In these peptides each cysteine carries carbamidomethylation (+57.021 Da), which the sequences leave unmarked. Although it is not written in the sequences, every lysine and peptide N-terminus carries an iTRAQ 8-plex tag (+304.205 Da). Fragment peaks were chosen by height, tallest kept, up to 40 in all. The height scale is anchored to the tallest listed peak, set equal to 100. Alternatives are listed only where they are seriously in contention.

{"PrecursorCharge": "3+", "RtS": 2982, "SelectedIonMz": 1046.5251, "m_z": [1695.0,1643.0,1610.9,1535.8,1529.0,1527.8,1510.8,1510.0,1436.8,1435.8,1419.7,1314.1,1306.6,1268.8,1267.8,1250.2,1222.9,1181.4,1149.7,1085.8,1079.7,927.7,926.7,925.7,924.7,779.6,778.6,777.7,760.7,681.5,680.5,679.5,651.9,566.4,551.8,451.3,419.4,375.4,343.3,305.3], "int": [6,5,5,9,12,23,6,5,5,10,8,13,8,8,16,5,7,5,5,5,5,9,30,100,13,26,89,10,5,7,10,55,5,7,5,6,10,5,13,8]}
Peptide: NM[Oxidation]IPFDQM[Oxidation]TIDDLNEVFPETK [99%]
Mass error: -0.7 ppm
Intensity explained: 70%
Backbone bonds with an ion: 9 of 20
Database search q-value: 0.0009
From protein: ATP synthase peripheral stalk subunit d, mitochondrial (Atp5pd, P31399)
Residues: 124-144
Measured neutral mass: 3136.553 Da
Residues the ladder does not order: P4-I10, D12-L13, N14-V16, P18-T20
Fragment matches:
419.4 → b1
451.3 → y1
566.4 → b2
679.5 → b3
680.5 → b3 isotope
760.7 → y4-H2O
778.6 → y4
779.6 → y4 isotope
925.7 → y5
926.7 → y5 isotope
1149.7 → b7-NH3
1267.8 → y8
1268.8 → y8 isotope
1510.8 → b10-NH3
1527.8 → b10
1610.9 → y11
1643.0 → b11

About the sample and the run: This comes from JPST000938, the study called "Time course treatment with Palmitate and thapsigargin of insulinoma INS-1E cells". This one is from Rattus rattus. Recorded for this sample: material: INS-1E insulinoma cells; strain: INS-1E. Proteins were cut into peptides with trypsin. Fragmentation by CID; spectra measured on LTQ Orbitrap Velos. Fragment m/z values are accurate only to about 0.5.